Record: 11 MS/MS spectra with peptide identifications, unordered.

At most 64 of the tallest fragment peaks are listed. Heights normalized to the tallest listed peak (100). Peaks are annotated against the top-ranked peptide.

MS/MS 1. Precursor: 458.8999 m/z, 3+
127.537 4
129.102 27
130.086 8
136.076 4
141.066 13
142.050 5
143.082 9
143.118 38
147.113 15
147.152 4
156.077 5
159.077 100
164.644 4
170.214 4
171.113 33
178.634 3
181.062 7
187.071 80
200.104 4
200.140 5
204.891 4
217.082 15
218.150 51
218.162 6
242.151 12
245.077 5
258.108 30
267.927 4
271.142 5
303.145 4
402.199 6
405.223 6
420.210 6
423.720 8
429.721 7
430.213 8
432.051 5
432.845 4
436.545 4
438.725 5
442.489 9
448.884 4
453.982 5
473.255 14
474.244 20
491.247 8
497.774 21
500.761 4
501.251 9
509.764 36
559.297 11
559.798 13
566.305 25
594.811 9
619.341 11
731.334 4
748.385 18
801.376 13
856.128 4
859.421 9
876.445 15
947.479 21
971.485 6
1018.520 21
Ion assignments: 129.102 (y1-H2O), 130.086 (y1-NH3), 143.082 (AA internal), 143.118 (AV-CO internal), 147.113 (y1), 159.077 (a2), 171.113 (AV internal), 187.071 (b2), 200.104 (AQ internal), 200.140 (y2-H2O), 218.150 (y2), 242.151 (AAV internal), 258.108 (b3), 271.142 (AAQ internal), 402.199 (y4-H2O), 420.210 (y4), 429.721 (y8-H2O++), 430.213 (y8-NH3++), 438.725 (y8++), 474.244 (y9++), 491.247 (y5), 500.761 (y10-H2O++), 501.251 (y10-NH3++), 509.764 (y10++), 559.297 (y11++), 559.798 (y11++ isotope), 594.811 (y12++), 619.341 (y6), 748.385 (y7), 859.421 (y8-NH3), 876.445 (y8), 947.479 (y9), 1018.520 (y10)
Peptide call: DAAVAAQEKASDAK
Chance of being right: 99%
Alternative assignments: none close
Elemental formula: C56H95N17O23
Matched intensity: 74%
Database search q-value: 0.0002
Protein: Ankyrin-1-like isoform X1 (LOC113497879, A0A7E5VYS0)

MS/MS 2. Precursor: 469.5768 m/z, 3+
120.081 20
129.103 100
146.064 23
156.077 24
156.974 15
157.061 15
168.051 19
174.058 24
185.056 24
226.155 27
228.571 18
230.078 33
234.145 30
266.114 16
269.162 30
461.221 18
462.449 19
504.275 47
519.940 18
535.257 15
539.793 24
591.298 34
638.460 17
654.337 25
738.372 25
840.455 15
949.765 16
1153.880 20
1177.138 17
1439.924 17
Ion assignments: 120.081 (immonium F), 230.078 (b2), 269.162 (y2), 504.275 (y8++), 539.793 (y9++), 654.337 (y5)
Peptide call: DNVAPKQFTHHI
Chance of being right: 90%
Alternative assignments: none close
Elemental formula: C63H95N19O18
Matched intensity: 24%
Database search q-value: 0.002
Protein: Broad-complex core protein isoforms 1/2/3/4/5-like (LOC113493520, A0A7E5VGB6)

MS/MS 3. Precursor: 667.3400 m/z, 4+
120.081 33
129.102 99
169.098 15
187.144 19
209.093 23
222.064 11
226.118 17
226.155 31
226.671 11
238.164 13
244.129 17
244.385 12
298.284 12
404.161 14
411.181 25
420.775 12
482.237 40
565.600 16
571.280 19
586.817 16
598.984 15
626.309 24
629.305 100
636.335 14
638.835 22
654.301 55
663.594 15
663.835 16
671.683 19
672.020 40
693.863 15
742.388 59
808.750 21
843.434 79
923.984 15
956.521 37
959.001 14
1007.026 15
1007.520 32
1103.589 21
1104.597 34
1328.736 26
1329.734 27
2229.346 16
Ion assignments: 120.081 (immonium F), 169.098 (PA internal), 226.118 (b2-H2O), 226.155 (KP internal), 244.129 (b2), 404.161 (b3), 411.181 (C(cam)IH internal), 482.237 (y4), 626.309 (a5), 629.305 (y5), 654.301 (b5), 671.683 (y17+++), 672.020 (y17+++ isotope), 742.388 (y6), 843.434 (y7), 956.521 (y8), 1007.026 (y17++), 1007.520 (y17++ isotope), 1103.589 (y9), 1328.736 (y11), 1329.734 (y11 isotope)
Peptide call: DKC(cam)IHPAC(cam)NNKPKFITLFGRSY
Chance of being right: 90%
Alternative assignments: none close
Elemental formula: C119H184N34O32S2
Matched intensity: 61%
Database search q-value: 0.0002
Protein: Bifunctional glutamate/proline--tRNA ligase (LOC113498448, A0A7E5W0U1)

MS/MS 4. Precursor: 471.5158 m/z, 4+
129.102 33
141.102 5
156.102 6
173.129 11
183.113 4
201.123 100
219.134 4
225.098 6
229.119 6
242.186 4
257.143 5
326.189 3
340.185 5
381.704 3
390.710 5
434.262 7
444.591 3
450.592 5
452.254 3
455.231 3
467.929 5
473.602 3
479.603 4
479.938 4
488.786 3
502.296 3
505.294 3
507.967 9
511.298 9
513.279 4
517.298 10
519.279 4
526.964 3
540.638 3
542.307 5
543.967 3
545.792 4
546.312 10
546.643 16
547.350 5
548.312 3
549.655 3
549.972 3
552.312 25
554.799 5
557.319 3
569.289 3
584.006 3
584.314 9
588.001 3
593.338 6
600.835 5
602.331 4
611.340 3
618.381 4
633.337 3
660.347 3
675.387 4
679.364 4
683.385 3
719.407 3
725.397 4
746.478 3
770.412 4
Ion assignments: 201.123 (a2), 219.134 (y2), 225.098 (SH internal), 229.119 (b2), 242.186 (LK internal), 257.143 (b4++), 434.262 (y4), 488.786 (y9++), 513.279 (b4), 547.350 (y5), 548.312 (y10-H2O++), 552.312 (y15+++), 557.319 (y10++), 569.289 (b10++), 584.314 (b5), 593.338 (b16+++), 600.835 (y11++), 618.381 (y6), 633.337 (b11++), 660.347 (b12-NH3++), 683.385 (b6), 725.397 (b13++), 746.478 (y7), 770.412 (b7)
Peptide call: DIQRAVSHTEKALKSLS
Chance of being right: 99%
Alternative assignments: none close
Elemental formula: C80H139N25O27
Matched intensity: 50%
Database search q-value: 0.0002
Protein: Zinc finger RNA-binding protein isoform X1 (LOC113503285, A0A7E5WJM6)

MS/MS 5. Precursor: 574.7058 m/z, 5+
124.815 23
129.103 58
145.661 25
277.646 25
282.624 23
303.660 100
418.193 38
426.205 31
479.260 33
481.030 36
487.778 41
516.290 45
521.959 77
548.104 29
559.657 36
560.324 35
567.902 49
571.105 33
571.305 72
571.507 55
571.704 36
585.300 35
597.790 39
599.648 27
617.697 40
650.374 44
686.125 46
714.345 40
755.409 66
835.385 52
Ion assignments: 303.660 (y5++), 418.193 (y8++), 426.205 (b7++), 479.260 (b12+++), 521.959 (b13+++), 559.657 (b14+++), 571.105 (prec-H2O^5), 571.305 (prec-NH3^5), 571.507 (prec-NH3^5 isotope), 571.704 (prec-NH3^5 2nd isotope), 585.300 (b5), 714.345 (b6), 755.409 (b21+++), 835.385 (y8)
Peptide call: DRLAEEHSKLQKKLTVASGGDSKKDE
Chance of being right: 90%
Alternative assignments: none close
Elemental formula: C120H205N37O44
Matched intensity: 55%
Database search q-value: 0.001
Protein: Endoplasmic reticulum transmembrane protein (LOC113502117, A0A7E5WF20)

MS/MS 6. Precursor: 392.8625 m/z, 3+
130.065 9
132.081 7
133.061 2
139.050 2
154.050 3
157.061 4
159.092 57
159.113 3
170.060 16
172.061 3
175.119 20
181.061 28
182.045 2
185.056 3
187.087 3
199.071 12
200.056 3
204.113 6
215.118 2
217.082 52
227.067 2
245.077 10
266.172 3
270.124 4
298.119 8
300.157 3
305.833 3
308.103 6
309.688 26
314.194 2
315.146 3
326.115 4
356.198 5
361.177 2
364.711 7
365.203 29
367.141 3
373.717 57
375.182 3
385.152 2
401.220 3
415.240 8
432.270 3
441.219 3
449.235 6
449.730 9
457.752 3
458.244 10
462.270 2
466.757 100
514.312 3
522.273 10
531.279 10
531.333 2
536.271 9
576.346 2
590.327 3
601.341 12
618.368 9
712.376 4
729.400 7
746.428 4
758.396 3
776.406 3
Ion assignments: 159.092 (immonium W), 175.119 (y1), 217.082 (a2), 227.067 (b2-H2O), 245.077 (b2), 266.172 (y4++), 309.688 (y5++), 314.194 (y2-NH3), 315.146 (WQ internal), 364.711 (y6-H2O++), 365.203 (y6-NH3++), 373.717 (y6++), 415.240 (y3-NH3), 432.270 (y3), 457.752 (y7-H2O++), 458.244 (y7-NH3++), 466.757 (y7++), 514.312 (y4-NH3), 522.273 (y8-H2O++), 531.279 (y8++), 531.333 (y4), 601.341 (y5-NH3), 618.368 (y5), 729.400 (y6-NH3), 746.428 (y6)
Peptide call: DEWQSVTRR
Chance of being right: 99%
Alternative assignments: none close
Elemental formula: C49H77N17O17
Matched intensity: 70%
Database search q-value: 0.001
Protein: Eukaryotic translation initiation factor 3 subunit A (LOC113502878, A0A7E5WI27)

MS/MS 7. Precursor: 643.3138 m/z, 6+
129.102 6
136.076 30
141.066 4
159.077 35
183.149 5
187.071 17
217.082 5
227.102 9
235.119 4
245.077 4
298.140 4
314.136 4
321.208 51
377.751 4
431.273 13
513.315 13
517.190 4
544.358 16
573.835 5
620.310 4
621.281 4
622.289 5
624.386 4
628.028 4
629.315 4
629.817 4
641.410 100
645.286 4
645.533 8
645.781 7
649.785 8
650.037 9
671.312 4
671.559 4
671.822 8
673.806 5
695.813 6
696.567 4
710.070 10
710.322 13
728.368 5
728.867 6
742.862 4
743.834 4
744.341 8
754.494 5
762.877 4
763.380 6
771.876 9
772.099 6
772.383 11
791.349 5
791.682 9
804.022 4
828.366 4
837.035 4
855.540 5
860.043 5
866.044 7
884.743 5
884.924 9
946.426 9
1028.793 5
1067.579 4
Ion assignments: 129.102 (y1-H2O), 136.076 (immonium Y), 159.077 (a2), 187.071 (b2), 321.208 (y5++), 377.751 (y6++), 431.273 (y3), 544.358 (y4), 573.835 (y10++), 624.386 (y5-NH3), 641.410 (y5), 754.494 (y6), 791.349 (b20+++), 791.682 (b20+++ isotope), 837.035 (b21+++), 855.540 (y7), 866.044 (b22+++), 946.426 (b25+++)
Peptide call: DANDMFRKNEEVYGVHSTYDHSLAGYTLPLQRK
Chance of being right: 90%
Alternative assignments: none close
Elemental formula: C169H256N48O54S
Matched intensity: 55%
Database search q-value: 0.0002
Protein: Ataxin-2-like protein (LOC113495904, A0A7E5VQT9)

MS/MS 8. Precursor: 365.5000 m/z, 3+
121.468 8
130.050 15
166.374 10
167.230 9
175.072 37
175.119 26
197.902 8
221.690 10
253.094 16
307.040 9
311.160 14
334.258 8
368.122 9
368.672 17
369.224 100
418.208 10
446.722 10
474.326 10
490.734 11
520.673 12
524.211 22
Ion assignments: 175.072 (a2), 175.119 (y1), 253.094 (DH internal), 311.160 (y5++), 368.122 (DHD internal), 368.672 (y6++), 369.224 (y3), 418.208 (y7++), 446.722 (y8++)
Peptide call: DSGVDHDPPR
Chance of being right: 99%
Alternative assignments: none close
Elemental formula: C44H67N15O18
Matched intensity: 64%
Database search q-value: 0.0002
Protein: Lamin-C-like (LOC113501742, A0A7E5WDM1)

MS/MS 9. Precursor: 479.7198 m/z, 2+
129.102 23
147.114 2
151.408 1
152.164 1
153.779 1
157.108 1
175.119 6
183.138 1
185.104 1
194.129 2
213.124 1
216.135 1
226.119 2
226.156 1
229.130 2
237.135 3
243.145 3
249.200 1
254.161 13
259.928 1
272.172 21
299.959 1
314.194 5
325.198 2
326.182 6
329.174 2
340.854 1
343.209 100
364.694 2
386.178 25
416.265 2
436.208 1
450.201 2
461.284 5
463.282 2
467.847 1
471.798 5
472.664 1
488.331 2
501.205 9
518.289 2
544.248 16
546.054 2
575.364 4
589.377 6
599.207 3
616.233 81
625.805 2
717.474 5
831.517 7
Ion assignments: 229.130 (y2-NH3), 254.161 (PR internal), 325.198 (y3-H2O), 326.182 (y3-NH3), 343.209 (y3), 364.694 (y6++), 386.178 (DNR internal), 501.205 (b4), 599.207 (b5-NH3), 616.233 (b5)
Peptide call: DDNRDPRA
Chance of being right: 85%
Alternative assignments: another sequence or form, probability 15%
Elemental formula: C36H59N15O16
Matched intensity: 62%
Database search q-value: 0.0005
Protein: Ankyrin repeat and KH domain-containing protein mask isoform X12 (LOC113496677, A0A7E5VU35)

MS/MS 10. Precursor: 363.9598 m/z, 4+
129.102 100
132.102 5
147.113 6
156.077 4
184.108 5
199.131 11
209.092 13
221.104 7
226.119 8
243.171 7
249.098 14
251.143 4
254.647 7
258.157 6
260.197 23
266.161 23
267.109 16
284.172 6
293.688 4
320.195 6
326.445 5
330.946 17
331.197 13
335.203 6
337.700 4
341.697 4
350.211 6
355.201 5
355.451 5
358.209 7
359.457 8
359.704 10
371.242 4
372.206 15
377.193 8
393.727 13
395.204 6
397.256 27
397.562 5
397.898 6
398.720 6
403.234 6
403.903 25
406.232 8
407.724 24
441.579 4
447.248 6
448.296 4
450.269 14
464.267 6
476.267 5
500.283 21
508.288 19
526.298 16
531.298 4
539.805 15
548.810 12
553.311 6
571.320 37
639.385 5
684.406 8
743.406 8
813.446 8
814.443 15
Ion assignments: 132.102 (y1), 199.131 (y3++), 226.119 (b2-H2O), 243.171 (y2-NH3), 251.143 (b4++), 254.647 (y4-H2O++), 260.197 (y2), 320.195 (y5++), 335.203 (y11++++), 359.457 (prec-H2O++++), 359.704 (prec-NH3++++), 371.242 (TRL internal), 372.206 (b6++), 377.193 (EHK-H2O internal), 395.204 (EHK internal), 397.256 (y3), 398.720 (b7-H2O++), 403.903 (y10+++), 407.724 (b7++), 464.267 (b8++), 500.283 (TRLE internal), 508.288 (y4-H2O), 526.298 (y4), 639.385 (y5), 743.406 (b6), 814.443 (b7)
Peptide call: DKTRLEALEHKL
Chance of being right: 98%
Alternative assignments: none close
Elemental formula: C63H109N19O20
Matched intensity: 41%
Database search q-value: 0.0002
Protein: Enhancer of mRNA-decapping protein 4 isoform X1 (LOC113501101, A0A7E5WB31)

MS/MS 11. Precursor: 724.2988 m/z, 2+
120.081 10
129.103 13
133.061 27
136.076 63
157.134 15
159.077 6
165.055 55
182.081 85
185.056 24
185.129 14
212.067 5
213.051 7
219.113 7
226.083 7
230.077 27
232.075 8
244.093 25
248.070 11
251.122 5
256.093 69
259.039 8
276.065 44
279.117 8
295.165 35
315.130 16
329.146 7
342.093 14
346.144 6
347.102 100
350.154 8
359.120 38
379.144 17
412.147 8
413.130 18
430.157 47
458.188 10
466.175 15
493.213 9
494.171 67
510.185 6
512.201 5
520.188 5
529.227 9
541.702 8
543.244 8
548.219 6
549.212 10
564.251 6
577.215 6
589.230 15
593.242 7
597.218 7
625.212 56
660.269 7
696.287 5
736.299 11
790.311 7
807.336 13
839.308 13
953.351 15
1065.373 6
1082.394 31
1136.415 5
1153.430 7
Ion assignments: 120.081 (immonium F), 136.076 (immonium Y), 157.134 (AI-CO internal), 182.081 (y1), 185.129 (AI internal), 219.113 (AF internal), 226.083 (NE-H2O internal), 230.077 (DN internal), 232.075 (C(cam)A internal), 244.093 (NE internal), 248.070 (a2), 251.122 (FM-CO internal), 276.065 (b2), 279.117 (FM internal), 295.165 (y2), 315.130 (NEA internal), 329.146 (VDN internal), 346.144 (MVD internal), 347.102 (b3), 350.154 (AFM internal), 359.120 (DNE internal), 379.144 (C(cam)AF internal), 430.157 (DNEA internal), 458.188 (VDNE internal), 466.175 (a4), 493.213 (FMVD internal), 494.171 (b4), 510.185 (C(cam)AFM internal), 597.218 (a5), 625.212 (b5), 839.308 (b7), 953.351 (b8), 1065.373 (b9-NH3), 1082.394 (b9), 1153.430 (b10)
Peptide call: DC(cam)AFMVDNEAIY
Chance of being right: 99%
Alternative assignments: none close
Elemental formula: C62H90N14O22S2
Matched intensity: 69%
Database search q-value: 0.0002

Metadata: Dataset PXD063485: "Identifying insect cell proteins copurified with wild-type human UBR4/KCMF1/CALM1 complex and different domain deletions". Sample: Trichoplusia ni. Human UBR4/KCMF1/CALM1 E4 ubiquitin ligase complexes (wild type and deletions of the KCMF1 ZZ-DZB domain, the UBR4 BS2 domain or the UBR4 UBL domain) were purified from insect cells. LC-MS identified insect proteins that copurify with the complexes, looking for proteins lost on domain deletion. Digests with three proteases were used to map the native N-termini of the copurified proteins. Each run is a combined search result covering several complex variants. Recorded for this sample: strain: High Five cells; material: purified recombinant human UBR4/KCMF1/CALM1 complex with copurified insect proteins; extract: HisTrap affinity and size-exclusion purification. Digestion protease: Asp-N. Fragmentation: HCD; instrument: Orbitrap Exploris 480.